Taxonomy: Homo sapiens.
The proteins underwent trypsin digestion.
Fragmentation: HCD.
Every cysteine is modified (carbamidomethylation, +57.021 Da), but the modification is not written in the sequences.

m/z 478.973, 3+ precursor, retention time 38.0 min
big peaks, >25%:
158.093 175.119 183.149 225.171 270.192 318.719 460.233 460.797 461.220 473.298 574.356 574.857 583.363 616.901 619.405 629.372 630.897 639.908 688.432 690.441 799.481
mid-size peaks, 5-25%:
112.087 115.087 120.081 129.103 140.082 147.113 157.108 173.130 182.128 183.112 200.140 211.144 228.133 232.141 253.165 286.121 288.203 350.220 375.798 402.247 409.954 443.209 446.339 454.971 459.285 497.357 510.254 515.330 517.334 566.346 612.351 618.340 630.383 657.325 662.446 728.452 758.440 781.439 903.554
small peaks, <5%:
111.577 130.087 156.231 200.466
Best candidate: RLPLRAVNLNLR
Probability correct: 99%
Modified residues: none; Cleavages seen: 9 of 11; Source protein: Protein PIMREG (PIMREG, Q9BSJ6); Protein positions: 53-64; Order not shown by the fragments: P3-R5
Identified fragments:
| m/z | ion |
|---|---|
| 175.12 | y1 |
| 288.20 | y2 |
| 402.25 | y3 |
| 515.33 | y4 |
| 629.37 | y5 |
| 728.45 | y6 |
| 799.48 | y7 |
| 583.36 | y10²⁺ |
| 639.91 | y11²⁺ |
| 270.19 | b2 |
| 318.72 | b5²⁺ |
| 460.80 | b8²⁺ |
| 517.33 | b9²⁺ |
| 574.36 | b10²⁺ |
| 630.90 | b11²⁺ |
| 157.11 | y1-H2O |
| 158.09 | y1-NH3 |
| 612.35 | y5-NH3 |
| 574.86 | y10-NH3²⁺ |
| 253.17 | b2-NH3 |
| 350.22 | b3-NH3 |
| 619.41 | b5-NH3 |
| 690.44 | b6-NH3 |
| 903.55 | b8-NH3 |
| 473.30 | parent-NH3³⁺ |
| 183.15 | internal-LP-CO |
| 200.14 | internal-NL-CO |
| 211.14 | internal-LP |
| 228.13 | internal-NL |
| 112.09 | imm. R-NH3 |